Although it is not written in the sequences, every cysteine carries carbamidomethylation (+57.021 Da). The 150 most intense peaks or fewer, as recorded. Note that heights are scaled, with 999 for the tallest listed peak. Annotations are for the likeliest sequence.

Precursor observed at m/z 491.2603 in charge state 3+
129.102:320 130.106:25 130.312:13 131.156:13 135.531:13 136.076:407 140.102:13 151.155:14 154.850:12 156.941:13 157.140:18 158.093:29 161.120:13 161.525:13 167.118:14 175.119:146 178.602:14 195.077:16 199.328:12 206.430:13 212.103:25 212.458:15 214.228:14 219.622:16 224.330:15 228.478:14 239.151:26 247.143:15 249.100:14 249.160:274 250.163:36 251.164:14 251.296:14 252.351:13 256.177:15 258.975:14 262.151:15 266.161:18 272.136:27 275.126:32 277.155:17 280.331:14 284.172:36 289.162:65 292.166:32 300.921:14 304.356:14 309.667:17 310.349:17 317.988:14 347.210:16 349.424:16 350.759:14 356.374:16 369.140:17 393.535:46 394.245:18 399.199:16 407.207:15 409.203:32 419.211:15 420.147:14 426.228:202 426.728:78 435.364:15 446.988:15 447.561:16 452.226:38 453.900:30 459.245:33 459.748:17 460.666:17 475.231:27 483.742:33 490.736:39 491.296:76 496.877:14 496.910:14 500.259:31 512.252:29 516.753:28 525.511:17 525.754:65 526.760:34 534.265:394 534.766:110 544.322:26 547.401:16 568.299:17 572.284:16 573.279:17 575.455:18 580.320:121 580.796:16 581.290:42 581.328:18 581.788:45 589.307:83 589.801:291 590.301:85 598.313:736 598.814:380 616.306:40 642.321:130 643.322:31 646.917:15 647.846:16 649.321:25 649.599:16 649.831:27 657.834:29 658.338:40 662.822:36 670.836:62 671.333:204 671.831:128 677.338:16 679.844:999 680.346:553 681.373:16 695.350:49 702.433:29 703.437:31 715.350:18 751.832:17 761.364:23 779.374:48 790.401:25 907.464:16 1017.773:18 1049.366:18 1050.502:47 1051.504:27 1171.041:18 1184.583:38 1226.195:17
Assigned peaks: 175.119 [y1]; 289.162 [y2]; 452.226 [y3]; 580.320 [y4]; 695.350 [y5]; 426.228 [y6^2]; 483.742 [y7^2]; 534.265 [y8^2]; 598.313 [y9^2]; 679.844 [y10^2]; 277.155 [b2]; 158.093 [y1-17]; 272.136 [y2-17]; 677.338 [y5-18]; 475.231 [y7-17^2]; 1050.502 [y8-17]; 525.754 [y8-17^2]; 589.307 [y9-18^2]; 589.801 [y9-17^2]; 670.836 [y10-18^2]; 671.333 [y10-17^2]; 249.160 [a2]; 292.166 [internal YK]; 136.076 [imm. Y]; 250.163 [a2 M+1]; 251.164 [a2 M+2]; 426.728 [y6^2 M+1]; 534.766 [y8^2 M+1]; 581.328 [y4 M+1]; 590.301 [y9-17^2 M+1]; 598.814 [y9^2 M+1]; 671.831 [y10-17^2 M+1]; 680.346 [y10^2 M+1]; 1051.504 [y8-17 M+1]
Match: IYKTDRDKYNR, confident, 99%
PTMs: none
Cleavages seen: 10 of 10
Protein: Ubiquitin-conjugating enzyme E2 D3 (UBE2D3, P61077)
Position in protein: 126-136
Species: Homo sapiens
Measured neutral mass: 1470.759 Da
Order taken from the database: none

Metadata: Taxon: Homo sapiens. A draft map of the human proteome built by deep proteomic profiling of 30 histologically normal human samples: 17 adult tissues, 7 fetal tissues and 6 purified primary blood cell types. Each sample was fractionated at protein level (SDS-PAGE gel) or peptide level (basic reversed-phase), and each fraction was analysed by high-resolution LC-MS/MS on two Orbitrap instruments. enzyme=trypsin. Frag. method: HCD.